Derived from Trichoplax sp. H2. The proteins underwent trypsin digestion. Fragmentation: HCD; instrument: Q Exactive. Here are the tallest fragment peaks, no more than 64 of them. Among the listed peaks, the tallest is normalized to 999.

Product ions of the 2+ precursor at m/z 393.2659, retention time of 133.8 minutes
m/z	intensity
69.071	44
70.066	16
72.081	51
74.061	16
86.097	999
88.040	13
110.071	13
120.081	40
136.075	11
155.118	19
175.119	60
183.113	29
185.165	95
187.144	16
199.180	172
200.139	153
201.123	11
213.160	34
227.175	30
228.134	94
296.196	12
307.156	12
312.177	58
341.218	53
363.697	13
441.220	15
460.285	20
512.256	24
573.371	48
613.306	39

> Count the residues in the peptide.
The peptide has 7 residues.

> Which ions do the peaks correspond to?
- 175.119: y1
- 460.285: y4
- 573.371: y5
- 213.160: b2
- 185.165: a2
- 72.081: immonium V
- 74.061: immonium T
- 86.097: immonium L/I

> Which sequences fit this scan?
IVLATLR
How sure: 0.85
Likely interfering peptide: IINLLTAEHR/3 at m/z 393.90, with b2 227.175, y2 312.177, b3 341.218, y3 441.220, y4 512.256, y5 613.306